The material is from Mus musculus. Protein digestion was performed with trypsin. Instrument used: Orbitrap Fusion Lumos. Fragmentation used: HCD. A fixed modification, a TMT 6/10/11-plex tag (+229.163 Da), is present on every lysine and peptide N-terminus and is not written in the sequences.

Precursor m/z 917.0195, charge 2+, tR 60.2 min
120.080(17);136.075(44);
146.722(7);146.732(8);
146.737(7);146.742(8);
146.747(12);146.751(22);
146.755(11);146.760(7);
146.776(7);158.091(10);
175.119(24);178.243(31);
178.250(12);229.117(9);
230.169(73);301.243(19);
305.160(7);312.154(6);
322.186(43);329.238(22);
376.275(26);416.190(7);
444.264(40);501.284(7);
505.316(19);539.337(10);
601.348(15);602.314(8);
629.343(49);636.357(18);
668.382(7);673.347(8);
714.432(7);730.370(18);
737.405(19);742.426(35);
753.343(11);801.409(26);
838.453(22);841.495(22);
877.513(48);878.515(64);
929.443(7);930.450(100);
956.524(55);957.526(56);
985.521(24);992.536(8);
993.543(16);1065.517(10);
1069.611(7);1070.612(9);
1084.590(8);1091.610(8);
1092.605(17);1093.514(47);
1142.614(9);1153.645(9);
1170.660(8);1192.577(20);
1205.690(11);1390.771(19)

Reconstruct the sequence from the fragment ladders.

A precursor at m/z 917.0195 with charge 2+ means a neutral mass of 1832.024 Da.

Stepping through the y ions from the C-terminus, beginning from water plus a proton (19.018):
y1 175.119: +156.101 = R
y2 322.186: +147.067 = F
y 877.513: +555.327 = a gap (residues unknown)
y 992.536: +115.023 = tentatively D
y 1091.610: +99.074 = V
Delta mass, final y ion to intact peptide (MH+): 741.42 = a gap (residues unknown)

b ladder, starting at 1.007 for a proton, read from the N-terminus:
b1 329.238: +328.231 = V with the terminal +229.16
b2 444.264: +115.026 = D
b3 501.284: +57.020 = G
b4 629.343: +128.059 = Q
b5 742.426: +113.083 = L/I
b6 841.495: +99.069 = V
b7 956.524: +115.029 = tentatively D
b8 1069.611: +113.087 = L/I
b9 1170.660: +101.049 = T

Joining the ladders at b 1170.660 and y 322.186: 341.19 = a gap (residues unknown)

Result: VDGQLV<115.029>LT<341.19>FR, incomplete where a mass is shown. L is written for L/I.

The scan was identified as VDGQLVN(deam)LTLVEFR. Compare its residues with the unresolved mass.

115.029: N(deam), 115.027 by calculation
341.19: LVE, 341.195 by calculation
Its calculated mass is 1832.025 Da, and the precursor gives 1832.024.

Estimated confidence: 0.99
Peaks accounted for:
- 120.080: F immonium
- 158.091: y1-NH3
- 175.119: y1
- 230.169: tag ion
- 301.243: a1
- 305.160: y2-NH3
- 322.186: y2
- 329.238: b1
- 444.264: b2
- 501.284: b3
- 601.348: a4
- 629.343: b4
- 714.432: a5
- 742.426: b5
- 841.495: b6
- 877.513: y7
- 956.524: b7
- 957.526: b7 13C
- 992.536: y8
- 1069.611: b8
- 1070.612: b8 13C
- 1091.610: y9
- 1170.660: b9